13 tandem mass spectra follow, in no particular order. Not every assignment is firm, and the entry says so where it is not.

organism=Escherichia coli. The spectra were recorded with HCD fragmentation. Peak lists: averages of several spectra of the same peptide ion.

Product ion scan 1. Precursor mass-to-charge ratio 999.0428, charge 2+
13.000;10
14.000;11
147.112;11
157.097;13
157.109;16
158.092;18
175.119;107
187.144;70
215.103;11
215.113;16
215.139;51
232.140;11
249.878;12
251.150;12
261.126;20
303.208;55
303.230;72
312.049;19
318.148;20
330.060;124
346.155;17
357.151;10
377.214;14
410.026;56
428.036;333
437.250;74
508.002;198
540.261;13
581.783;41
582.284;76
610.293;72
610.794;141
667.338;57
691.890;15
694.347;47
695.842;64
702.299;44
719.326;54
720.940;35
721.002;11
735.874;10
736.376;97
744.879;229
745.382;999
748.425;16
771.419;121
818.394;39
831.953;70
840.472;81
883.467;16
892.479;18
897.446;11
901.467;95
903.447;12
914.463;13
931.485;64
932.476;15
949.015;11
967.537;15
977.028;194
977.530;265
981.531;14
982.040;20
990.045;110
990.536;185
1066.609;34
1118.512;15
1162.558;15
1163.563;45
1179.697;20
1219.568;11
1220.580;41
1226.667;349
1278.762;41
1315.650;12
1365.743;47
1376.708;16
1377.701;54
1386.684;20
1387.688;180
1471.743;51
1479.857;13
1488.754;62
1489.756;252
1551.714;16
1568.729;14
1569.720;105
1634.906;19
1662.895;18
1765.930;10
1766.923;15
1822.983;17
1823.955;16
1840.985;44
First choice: TLCPSLRPVVIVGGGGQMGR, secure, 99%
PTMs: none; Molecular formula: C85H149N27O24S2
Fragment assignments:
157.109 y1-H2O
158.092 y1-NH3
175.119 y1
187.144 a2
215.113 y2-NH3
215.139 b2
232.140 y2
318.148 b3
346.155 y3-NH3
691.890 y14++
702.299 y8-NH3
719.326 y8
748.425 y15++
771.419 b7
818.394 y9
831.953 y17-NH3++
840.472 y17++
883.467 b18++
931.485 y10
932.476 y10 isotope
967.537 b9
990.045 precursor-H2O++
990.536 precursor-NH3++
1066.609 b10
1179.697 b11
1226.667 y13
1278.762 b12
1365.743 y14-NH3
1634.906 b17
1662.895 y17-NH3
1765.930 b18
1766.923 b18 isotope
1822.983 b19

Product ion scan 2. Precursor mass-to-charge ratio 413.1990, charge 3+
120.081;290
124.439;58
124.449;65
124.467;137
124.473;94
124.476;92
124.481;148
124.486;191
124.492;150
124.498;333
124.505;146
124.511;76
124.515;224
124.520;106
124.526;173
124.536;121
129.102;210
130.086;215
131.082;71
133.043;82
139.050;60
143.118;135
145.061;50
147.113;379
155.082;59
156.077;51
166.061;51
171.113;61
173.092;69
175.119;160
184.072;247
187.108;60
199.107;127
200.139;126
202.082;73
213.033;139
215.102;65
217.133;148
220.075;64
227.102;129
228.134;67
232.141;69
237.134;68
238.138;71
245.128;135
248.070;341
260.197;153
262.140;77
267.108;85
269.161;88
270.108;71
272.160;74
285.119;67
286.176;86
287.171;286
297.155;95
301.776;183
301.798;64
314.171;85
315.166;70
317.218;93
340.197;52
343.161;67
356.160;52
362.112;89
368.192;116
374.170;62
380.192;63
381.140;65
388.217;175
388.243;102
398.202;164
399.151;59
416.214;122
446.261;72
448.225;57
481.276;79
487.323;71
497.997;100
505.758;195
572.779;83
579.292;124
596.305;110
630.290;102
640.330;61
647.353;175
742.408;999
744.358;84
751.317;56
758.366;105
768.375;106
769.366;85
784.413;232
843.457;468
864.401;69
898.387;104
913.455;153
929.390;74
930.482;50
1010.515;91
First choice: GSGLT(ph)PAQALDK, probable, 90%; or GS(ph)GLTPAQALDK, outside chance, 5%
PTMs: phosphorylation on T5; Molecular formula: C49H85N14O21P
Fragment assignments, taking the likeliest candidate:
129.102 y1-H2O
130.086 y1-NH3
145.061 b2
147.113 y1
184.072 b3-H2O
202.082 b3
262.140 y2
287.171 a4
297.155 b4-H2O
315.166 b4
398.202 b5-H3PO4
446.261 y4
742.408 y7

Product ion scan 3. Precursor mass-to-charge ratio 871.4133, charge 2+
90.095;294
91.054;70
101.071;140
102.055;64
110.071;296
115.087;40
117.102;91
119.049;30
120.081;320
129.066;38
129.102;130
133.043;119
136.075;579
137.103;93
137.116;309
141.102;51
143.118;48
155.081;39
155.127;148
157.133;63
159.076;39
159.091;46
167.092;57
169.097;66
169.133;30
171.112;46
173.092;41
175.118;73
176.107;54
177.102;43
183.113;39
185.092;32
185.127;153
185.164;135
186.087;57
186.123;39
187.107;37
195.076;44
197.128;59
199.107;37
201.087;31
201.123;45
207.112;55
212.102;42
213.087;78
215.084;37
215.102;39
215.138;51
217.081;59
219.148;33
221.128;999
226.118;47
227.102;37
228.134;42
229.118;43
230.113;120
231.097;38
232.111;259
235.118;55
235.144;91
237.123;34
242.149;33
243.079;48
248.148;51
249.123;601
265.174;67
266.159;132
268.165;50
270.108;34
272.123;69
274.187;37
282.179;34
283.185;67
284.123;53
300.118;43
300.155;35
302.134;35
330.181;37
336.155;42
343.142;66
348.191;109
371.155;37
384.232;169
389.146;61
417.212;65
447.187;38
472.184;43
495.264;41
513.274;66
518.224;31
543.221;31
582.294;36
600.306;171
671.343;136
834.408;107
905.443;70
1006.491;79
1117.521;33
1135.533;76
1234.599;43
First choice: TFVC(cam)VETAYASETQK(+8), secure, 99%
PTMs: carbamidomethylation on C4 and a heavy SILAC label on K15; Molecular formula: C69[13C]6H116N16[15N]2O27S
Fragment assignments:
101.071 immonium Q
102.055 immonium E
120.081 immonium F
133.043 immonium C(cam)
136.075 immonium Y
137.116 y1-H2O
155.081 TA-H2O internal
155.127 y1
159.076 AS internal
173.092 TA internal
201.123 VE-CO internal
212.102 TQ-H2O internal
213.087 ET-H2O internal
217.081 SE internal
221.128 a2
229.118 VE internal
230.113 TQ internal
231.097 ET internal
249.123 b2
265.174 y2-H2O
266.159 y2-NH3
283.185 y2
284.123 ETA-H2O internal
302.134 ETA internal
330.181 b3-H2O
336.155 TAY internal
348.191 b3
384.232 y3
389.146 C(cam)VE internal
495.264 y4-H2O
513.274 y4
582.294 y5-H2O
600.306 y5
671.343 y6
834.408 y7
905.443 y8
1006.491 y9
1117.521 y10-H2O
1135.533 y10
1234.599 y11

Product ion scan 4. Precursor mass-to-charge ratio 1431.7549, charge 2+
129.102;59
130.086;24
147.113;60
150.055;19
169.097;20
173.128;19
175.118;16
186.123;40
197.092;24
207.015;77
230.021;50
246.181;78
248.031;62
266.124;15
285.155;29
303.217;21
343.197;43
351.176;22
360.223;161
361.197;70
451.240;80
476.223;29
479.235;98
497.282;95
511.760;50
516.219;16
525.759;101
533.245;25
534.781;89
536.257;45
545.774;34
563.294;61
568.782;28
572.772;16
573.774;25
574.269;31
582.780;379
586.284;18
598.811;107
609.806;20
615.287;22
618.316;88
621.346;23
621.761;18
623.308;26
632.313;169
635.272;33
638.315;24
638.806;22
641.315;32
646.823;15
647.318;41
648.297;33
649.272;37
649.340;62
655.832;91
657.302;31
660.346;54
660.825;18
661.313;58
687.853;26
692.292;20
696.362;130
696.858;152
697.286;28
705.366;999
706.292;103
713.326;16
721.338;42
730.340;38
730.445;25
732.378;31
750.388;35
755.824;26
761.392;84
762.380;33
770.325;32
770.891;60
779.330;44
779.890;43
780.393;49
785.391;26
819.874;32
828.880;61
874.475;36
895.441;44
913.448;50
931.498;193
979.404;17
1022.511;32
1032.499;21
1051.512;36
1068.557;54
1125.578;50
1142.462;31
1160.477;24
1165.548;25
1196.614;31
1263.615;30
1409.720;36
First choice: IAKAATFATS(ph)LGLKVNAGHGLTYHNVK, outside chance, 35%; or IAKAAT(ph)FATSLGLKVNAGHGLTYHNVK, outside chance, 30%; or IAKAATFAT(ph)SLGLKVNAGHGLTYHNVK, outside chance, 25%
Fragment assignments, taking the likeliest candidate:
129.102 y1-H2O
130.086 y1-NH3
147.113 y1
246.181 y2
266.124 AGH internal
285.155 VNA internal
343.197 y3-NH3
351.176 HNV internal
360.223 y3
497.282 y4
516.219 TYHN internal
660.346 y5
696.362 y13-H2O++
696.858 y13-NH3++
705.366 y13++
761.392 y6
874.475 y7
931.498 y8
1068.557 y9
1125.578 y10
1196.614 y11
1409.720 y13

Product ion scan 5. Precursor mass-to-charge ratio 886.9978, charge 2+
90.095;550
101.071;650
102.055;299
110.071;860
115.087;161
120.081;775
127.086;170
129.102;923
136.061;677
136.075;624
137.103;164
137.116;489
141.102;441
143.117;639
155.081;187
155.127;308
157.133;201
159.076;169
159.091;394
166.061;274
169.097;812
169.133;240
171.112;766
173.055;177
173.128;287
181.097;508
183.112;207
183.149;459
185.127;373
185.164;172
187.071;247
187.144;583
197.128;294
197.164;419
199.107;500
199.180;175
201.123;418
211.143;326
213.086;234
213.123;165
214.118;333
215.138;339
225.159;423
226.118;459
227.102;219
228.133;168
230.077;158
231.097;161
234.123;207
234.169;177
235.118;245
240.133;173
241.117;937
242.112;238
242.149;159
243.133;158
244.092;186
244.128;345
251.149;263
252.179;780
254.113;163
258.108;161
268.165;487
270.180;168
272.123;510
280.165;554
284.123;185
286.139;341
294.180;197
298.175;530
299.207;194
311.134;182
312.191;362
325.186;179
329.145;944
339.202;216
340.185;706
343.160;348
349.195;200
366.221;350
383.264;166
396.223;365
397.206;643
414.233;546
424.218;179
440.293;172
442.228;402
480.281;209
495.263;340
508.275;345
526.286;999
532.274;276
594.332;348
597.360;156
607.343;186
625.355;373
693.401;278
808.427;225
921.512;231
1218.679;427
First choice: DGVGLLPTVLDVVENPK(+8), secure, 99%
PTMs: a heavy SILAC label on K17; Molecular formula: C73[13C]6H133N17[15N]2O26
Fragment assignments:
102.055 immonium E
137.116 y1-H2O
155.127 y1
173.055 b2
234.169 y2-H2O
244.128 a3
252.179 y2
254.113 b3-H2O
272.123 b3
311.134 b4-H2O
329.145 b4
349.195 y3-NH3
366.221 y3
414.233 a5
424.218 b5-H2O
442.228 b5
495.263 y4
594.332 y5
693.401 y6
808.427 y7
921.512 y8
1218.679 y11

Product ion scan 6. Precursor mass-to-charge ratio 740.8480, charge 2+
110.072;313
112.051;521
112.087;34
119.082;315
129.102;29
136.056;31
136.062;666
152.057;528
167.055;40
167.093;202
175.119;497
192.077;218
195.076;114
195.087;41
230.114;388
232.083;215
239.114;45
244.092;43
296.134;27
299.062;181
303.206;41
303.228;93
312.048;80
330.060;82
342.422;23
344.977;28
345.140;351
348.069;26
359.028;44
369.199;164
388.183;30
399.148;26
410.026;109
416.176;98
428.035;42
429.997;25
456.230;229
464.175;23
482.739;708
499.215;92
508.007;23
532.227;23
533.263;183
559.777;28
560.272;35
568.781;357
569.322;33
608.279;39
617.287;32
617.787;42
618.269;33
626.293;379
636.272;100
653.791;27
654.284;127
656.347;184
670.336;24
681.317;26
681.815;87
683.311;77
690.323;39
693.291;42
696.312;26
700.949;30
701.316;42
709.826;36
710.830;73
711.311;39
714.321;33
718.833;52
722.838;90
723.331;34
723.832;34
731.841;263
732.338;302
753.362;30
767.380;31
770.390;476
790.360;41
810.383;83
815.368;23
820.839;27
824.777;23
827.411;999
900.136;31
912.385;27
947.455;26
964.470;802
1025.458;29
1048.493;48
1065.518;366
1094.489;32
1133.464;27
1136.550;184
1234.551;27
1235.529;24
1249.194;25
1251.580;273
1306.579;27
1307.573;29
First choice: TQDATHGNSLSH(cam)R, secure, 99%
PTMs: carbamidomethylation on H12; Molecular formula: C58H93N23O23
Fragment assignments:
110.072 immonium H
112.087 immonium R-NH3
167.093 HG-CO internal
175.119 y1
195.087 HG internal
230.114 b2
239.114 TH internal
244.092 QD internal
296.134 THG internal
345.140 b3
369.199 y2
388.183 a4
399.148 b4-NH3
416.176 b4
456.230 y3
482.739 y8++
499.215 b5-H2O
533.263 y9++
559.777 y10-H2O++
560.272 y10-NH3++
568.781 y10++
617.287 y11-H2O++
617.787 y11-NH3++
626.293 y11++
636.272 b6-H2O
653.791 b12++
654.284 b6
656.347 y5
681.317 y12-H2O++
681.815 y12-NH3++
683.311 a7
690.323 y12++
693.291 b7-H2O
711.311 b7
731.841 precursor-H2O++
732.338 precursor-NH3++
753.362 y6-NH3
770.390 y6
810.383 y7-NH3
827.411 y7
912.385 b9
964.470 y8
1025.458 b10
1048.493 y9-NH3
1065.518 y9
1094.489 b11-H2O
1136.550 y10
1234.551 y11-NH3
1251.580 y11
1306.579 b12
1307.573 b12 isotope

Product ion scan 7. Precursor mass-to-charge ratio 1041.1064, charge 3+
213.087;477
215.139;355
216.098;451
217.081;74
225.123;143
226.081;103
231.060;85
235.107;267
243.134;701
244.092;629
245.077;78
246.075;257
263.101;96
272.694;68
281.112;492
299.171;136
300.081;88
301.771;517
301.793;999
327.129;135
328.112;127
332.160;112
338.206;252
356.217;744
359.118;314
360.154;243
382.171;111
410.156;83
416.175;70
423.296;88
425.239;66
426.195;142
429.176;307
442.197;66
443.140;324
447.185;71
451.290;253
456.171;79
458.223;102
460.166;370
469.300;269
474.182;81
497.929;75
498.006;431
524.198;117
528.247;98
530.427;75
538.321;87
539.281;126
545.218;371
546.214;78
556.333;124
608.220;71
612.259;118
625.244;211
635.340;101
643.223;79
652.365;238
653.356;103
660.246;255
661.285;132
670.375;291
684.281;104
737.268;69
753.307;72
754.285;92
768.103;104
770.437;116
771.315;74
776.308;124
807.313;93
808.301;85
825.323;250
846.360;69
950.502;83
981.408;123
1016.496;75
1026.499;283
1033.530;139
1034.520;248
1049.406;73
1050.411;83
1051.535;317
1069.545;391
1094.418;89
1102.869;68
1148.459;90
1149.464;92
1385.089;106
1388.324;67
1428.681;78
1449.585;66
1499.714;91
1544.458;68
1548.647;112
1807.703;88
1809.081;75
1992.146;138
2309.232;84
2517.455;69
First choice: ELLLSNPNSTPDFS(ph)VDDSEGVAETNEDF, uncertain, 60%; or ELLLSNPNSTPDFSVDDS(ph)EGVAETNEDF, outside chance, 35%
Fragment assignments, taking the likeliest candidate:
215.139 a2
225.123 b2-H2O
243.134 b2
263.101 y2-H2O
281.112 y2
338.206 b3-H2O
356.217 b3
359.118 NED internal
360.154 PDF internal
410.156 y3
416.175 AETN internal
451.290 b4-H2O
460.166 TNED internal
469.300 b4
474.182 ETNE internal
524.198 y4
538.321 b5-H2O
556.333 b5
608.220 y5-NH3
612.259 PNSTPD internal
625.244 y5
652.365 b6-H2O
670.375 b6
737.268 y6-NH3
754.285 y6
807.313 y7-H2O
808.301 y7-NH3
825.323 y7
981.408 y9
1051.535 b10-H2O
1069.545 b10
1428.681 b13

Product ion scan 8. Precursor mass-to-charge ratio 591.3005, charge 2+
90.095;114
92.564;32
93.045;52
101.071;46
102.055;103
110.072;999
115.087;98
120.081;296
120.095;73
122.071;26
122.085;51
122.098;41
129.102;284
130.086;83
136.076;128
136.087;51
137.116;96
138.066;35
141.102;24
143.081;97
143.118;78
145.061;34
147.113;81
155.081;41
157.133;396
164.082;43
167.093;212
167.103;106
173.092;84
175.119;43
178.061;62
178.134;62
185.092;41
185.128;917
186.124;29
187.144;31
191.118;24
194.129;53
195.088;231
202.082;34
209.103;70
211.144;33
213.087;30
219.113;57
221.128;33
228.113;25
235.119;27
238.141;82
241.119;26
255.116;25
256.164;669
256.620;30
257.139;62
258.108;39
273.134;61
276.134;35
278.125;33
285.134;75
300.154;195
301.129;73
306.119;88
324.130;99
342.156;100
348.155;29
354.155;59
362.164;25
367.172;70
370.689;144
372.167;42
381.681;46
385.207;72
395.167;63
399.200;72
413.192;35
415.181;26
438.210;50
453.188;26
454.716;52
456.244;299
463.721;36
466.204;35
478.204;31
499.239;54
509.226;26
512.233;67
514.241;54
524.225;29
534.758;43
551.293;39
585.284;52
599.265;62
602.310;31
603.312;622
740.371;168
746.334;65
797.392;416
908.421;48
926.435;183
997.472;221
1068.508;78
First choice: LAAEGHFAEAR(+10), secure, 99%
PTMs: a heavy SILAC label on R11; Molecular formula: C45[13C]6H78N12[15N]4O16
Fragment assignments:
102.055 immonium E
110.072 immonium H
115.087 AA-CO internal
120.081 immonium F
143.081 AA internal
157.133 a2
167.093 GH-CO internal
185.128 b2
191.118 FA-CO internal
195.088 GH internal
219.113 FA internal
256.164 b3
257.139 HF-CO internal
258.108 AEG internal
285.134 HF internal
306.119 EGH-H2O internal
324.130 EGH internal
342.156 GHF internal
348.155 FAE internal
370.689 y6++
385.207 b4
395.167 AEGH internal
399.200 b8++
413.192 GHFA internal
454.716 b9-H2O++
456.244 y4
463.721 b9++
499.239 b10++
534.758 y10++
603.312 y5
740.371 y6
797.392 b8
908.421 b9-H2O
926.435 b9
997.472 b10
1068.508 y10

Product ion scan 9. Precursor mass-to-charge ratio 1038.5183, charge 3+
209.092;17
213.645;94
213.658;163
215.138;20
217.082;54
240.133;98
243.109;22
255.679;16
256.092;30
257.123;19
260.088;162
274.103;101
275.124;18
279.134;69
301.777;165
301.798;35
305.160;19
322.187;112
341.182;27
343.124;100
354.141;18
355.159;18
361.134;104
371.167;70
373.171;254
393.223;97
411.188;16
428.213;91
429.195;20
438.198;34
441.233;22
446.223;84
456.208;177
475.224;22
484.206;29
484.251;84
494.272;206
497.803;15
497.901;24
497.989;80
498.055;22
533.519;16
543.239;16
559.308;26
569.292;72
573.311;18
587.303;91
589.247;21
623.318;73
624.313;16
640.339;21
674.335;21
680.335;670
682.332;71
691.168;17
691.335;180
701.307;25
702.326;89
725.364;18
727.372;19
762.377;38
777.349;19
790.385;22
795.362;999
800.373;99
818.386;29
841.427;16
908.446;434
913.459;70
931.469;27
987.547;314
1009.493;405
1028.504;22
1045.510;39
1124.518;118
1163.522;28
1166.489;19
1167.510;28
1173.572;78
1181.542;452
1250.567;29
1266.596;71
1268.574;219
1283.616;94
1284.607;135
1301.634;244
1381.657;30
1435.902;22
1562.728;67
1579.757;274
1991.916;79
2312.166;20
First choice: T(ph)LERGLALLDEELAKLSGDTLDGETAFR, favoured, 75%; or TLERGLALLDEELAKLS(ph)GDTLDGETAFR, outside chance, 10%
Fragment assignments, taking the likeliest candidate:
215.138 TL internal
217.082 DT internal
256.092 GDT-H2O internal
260.088 SGD internal
274.103 GDT internal
305.160 y2-NH3
322.187 y2
361.134 SGDT internal
373.171 LSGD internal
393.223 y3
494.272 y4
623.318 y5
624.313 y5 isotope
680.335 y6
682.332 y13-H2O++
691.335 y13++
702.326 b12-NH3++
777.349 y7-H2O
795.362 y7
908.446 y8
1009.493 y9
1124.518 y10
1163.522 y11-H2O
1181.542 y11
1250.567 y12-H2O
1268.574 y12
1301.634 b24-H2O++
1381.657 y13

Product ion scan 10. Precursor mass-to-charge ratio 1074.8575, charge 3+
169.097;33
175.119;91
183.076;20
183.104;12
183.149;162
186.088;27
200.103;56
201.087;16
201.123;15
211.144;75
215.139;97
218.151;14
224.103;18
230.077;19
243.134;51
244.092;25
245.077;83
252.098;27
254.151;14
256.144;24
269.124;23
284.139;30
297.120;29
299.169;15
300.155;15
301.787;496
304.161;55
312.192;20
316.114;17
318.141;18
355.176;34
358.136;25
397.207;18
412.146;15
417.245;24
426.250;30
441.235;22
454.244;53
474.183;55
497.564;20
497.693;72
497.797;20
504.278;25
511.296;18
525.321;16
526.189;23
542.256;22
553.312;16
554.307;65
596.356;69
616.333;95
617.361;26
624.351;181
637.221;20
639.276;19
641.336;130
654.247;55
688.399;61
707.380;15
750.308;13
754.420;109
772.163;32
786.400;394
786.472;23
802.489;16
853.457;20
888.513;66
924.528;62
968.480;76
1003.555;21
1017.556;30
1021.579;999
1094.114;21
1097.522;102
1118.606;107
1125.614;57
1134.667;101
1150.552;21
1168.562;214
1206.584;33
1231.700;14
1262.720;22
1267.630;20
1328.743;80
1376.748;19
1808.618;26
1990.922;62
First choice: APWVGIT(ph)QDEAVAQNADNQLPGIISHIER, secure, 99%
PTMs: phosphorylation on T7; Molecular formula: C137H217N40O48P
Fragment assignments:
169.097 b2
175.119 y1
299.169 VAQ internal
300.155 EAV internal
304.161 y2
316.114 DEA internal
355.176 b3
358.136 DNQ internal
417.245 y3
426.250 a4
454.244 b4
511.296 y9++
553.312 PWVGI internal
554.307 y4
596.356 a6
624.351 b6
641.336 y5
754.420 y6
924.528 y8
1021.579 y9
1134.667 y10
1150.552 b11-H3PO4
1262.720 y11
1990.922 b19-H3PO4

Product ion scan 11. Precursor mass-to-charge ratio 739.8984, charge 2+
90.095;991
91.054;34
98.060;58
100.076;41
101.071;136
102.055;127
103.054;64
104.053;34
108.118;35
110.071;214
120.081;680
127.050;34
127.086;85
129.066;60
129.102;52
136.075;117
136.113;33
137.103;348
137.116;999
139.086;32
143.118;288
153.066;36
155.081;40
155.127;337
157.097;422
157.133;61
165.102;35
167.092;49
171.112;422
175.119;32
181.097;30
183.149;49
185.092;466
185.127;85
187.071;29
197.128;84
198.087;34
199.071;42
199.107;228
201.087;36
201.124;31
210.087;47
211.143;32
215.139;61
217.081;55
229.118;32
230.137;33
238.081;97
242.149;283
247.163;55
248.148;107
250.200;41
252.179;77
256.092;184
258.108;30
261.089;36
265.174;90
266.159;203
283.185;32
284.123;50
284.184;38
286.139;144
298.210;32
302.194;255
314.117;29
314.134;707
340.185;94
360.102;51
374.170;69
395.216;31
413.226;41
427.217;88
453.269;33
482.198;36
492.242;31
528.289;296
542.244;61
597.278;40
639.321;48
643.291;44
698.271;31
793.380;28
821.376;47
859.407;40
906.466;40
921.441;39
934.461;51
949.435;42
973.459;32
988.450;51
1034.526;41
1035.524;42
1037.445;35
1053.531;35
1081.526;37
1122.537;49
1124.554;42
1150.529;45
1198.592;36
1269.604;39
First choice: AVALK(+8)EAMEPEFK(+8), secure, 99%
PTMs: a heavy SILAC label on K5 and a heavy SILAC label on K13; Molecular formula: C54[13C]12H107N11[15N]4O20S
Fragment assignments:
102.055 immonium E
104.053 immonium M
120.081 immonium F
137.116 y1-H2O
143.118 a2
155.127 y1
171.112 b2
242.149 b3
284.184 y2-H2O
302.194 y2
374.170 PEF internal
413.226 y3-H2O
528.289 y4
639.321 y5-H2O
859.407 y7
988.450 y8
1124.554 y9

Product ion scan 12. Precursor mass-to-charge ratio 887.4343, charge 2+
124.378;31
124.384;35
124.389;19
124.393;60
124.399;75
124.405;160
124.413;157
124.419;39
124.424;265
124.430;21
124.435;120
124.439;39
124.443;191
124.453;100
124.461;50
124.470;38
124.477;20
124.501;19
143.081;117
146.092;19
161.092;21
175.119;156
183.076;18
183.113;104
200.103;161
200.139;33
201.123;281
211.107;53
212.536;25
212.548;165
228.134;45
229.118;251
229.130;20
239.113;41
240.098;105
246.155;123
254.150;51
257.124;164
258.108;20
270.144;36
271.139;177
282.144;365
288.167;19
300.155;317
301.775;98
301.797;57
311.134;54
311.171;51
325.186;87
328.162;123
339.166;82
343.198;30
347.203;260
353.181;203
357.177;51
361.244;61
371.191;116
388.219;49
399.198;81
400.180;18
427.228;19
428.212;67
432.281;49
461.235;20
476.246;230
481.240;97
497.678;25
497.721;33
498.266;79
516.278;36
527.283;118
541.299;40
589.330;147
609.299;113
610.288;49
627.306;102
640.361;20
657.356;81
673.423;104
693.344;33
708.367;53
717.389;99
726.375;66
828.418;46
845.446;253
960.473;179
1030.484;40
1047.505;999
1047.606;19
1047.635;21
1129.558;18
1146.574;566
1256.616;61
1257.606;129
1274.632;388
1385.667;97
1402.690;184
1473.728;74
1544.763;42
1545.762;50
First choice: EVAAQ(deam)QVSDQQLETAR, probable, 95%
PTMs: deamidation on Q5; Molecular formula: C72H120N22O30
Fragment assignments:
143.081 AA internal
175.119 y1
200.139 QV-CO internal
201.123 a2
211.107 b2-H2O
228.134 QV internal
229.118 b2
229.130 y2-NH3
246.155 y2
257.124 QQ internal
258.108 Q(deam)Q internal
282.144 b3-H2O
300.155 b3
343.198 a4
347.203 y3
353.181 b4-H2O
357.177 Q(deam)QV internal
371.191 b4
400.180 AAQ(deam)Q internal
428.212 AQ(deam)QV internal
476.246 y4
589.330 y5
610.288 b6-H2O
717.389 y6
828.418 y7-NH3
845.446 y7
960.473 y8
1030.484 y9-NH3
1047.505 y9
1146.574 y10
1256.616 y11-H2O
1257.606 y11-NH3
1274.632 y11
1385.667 y12-H2O
1545.762 y14

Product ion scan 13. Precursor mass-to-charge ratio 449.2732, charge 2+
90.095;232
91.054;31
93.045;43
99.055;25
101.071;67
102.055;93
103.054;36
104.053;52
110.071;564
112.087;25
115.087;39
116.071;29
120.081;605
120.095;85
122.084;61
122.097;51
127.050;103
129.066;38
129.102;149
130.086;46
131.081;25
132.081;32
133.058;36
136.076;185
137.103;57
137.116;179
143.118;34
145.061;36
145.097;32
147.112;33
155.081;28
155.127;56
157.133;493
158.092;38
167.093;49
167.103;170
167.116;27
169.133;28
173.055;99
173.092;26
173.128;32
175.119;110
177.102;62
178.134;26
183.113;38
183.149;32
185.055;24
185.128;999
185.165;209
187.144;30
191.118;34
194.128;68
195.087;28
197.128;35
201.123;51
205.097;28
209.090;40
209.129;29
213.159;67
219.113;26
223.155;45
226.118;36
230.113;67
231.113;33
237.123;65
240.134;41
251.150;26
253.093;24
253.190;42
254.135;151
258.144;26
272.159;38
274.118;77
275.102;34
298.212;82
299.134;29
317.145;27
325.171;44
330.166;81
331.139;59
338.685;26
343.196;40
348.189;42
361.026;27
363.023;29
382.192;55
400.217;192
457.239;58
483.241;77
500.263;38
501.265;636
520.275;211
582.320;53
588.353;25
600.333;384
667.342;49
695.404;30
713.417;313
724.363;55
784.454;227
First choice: IALVTGASR(+10), secure, 99%
PTMs: a heavy SILAC label on R9; Molecular formula: C32[13C]6H70N8[15N]4O12
Fragment assignments:
157.133 a2
167.116 b2-H2O
185.128 b2
230.113 TGA internal
240.134 VTG-H2O internal
258.144 VTG internal
272.159 y2
298.212 b3
317.145 TGAS internal
343.196 y3
400.217 y4
501.265 y5
582.320 y6-H2O
600.333 y6
695.404 b8-H2O
713.417 b8
784.454 y8